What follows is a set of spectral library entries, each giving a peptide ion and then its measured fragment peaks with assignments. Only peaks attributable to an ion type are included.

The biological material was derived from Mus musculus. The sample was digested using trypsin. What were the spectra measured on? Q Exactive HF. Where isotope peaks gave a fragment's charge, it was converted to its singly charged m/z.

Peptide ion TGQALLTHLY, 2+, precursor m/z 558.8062
```
  '159.076': 675 = b2
  '182.081': 183 = y1
  '269.125': 244 = b3-H2O
  '287.135': 999 = b3
  '295.166': 252 = y2
  '352.198': 790 = int. LTH
  '358.172': 384 = b4
  '432.225': 653 = y3
  '465.282': 573 = int. LLTH
  '533.272': 753 = y4
  '646.355': 713 = y5
  '759.440': 693 = y6
  '830.477': 889 = y7
  '940.520': 725 = y8-H2O
```
Reliability: high